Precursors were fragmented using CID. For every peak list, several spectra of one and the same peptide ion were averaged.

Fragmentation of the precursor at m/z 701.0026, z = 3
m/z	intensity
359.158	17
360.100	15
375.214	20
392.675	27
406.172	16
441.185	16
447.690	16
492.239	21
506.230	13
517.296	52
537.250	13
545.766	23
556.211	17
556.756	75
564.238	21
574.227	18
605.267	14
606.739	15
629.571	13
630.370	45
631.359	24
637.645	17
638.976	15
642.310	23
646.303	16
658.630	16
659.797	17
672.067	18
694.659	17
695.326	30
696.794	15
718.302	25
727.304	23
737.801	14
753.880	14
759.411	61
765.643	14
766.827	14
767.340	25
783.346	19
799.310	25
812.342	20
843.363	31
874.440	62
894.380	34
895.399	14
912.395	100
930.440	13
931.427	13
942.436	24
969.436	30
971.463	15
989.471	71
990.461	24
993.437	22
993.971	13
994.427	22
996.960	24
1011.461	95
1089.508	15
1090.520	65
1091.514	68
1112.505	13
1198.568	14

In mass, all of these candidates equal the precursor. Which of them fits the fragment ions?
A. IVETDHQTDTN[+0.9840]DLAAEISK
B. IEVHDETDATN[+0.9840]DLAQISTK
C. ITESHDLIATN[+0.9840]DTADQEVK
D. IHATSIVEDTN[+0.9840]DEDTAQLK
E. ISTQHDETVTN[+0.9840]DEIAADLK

E, i.e. ISTQHDETVTN[+0.9840]DEIAADLK. Matches among the b and y ions: 2 for A, 1 for B, 3 for C, 1 for D and 15 for E.

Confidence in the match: confident, 99%
Annotated peaks:
m/z 360.100: internal-N[+0.9840]DE
m/z 375.214: y3
m/z 406.172: b7++
m/z 447.690: b8-H2O++
m/z 506.230: b9++
m/z 517.296: y5
m/z 537.250: y10-NH3++
m/z 545.766: y10++
m/z 556.756: b10++
m/z 605.267: b11-H2O++
m/z 630.370: y6
m/z 695.326: prec-NH3+++
m/z 727.304: b13-H2O++
m/z 759.411: y7
m/z 874.440: y8
m/z 894.380: b8-H2O
m/z 895.399: b8-NH3
m/z 912.395: b8
m/z 942.436: y17-NH3++
m/z 969.436: b18-NH3++
m/z 971.463: y9-H2O
m/z 989.471: y9
m/z 990.461: y9 iso1
m/z 993.437: b9-H2O
m/z 994.427: y18++
m/z 1011.461: b9
m/z 1090.520: y10
m/z 1091.514: y10 iso1
m/z 1112.505: b10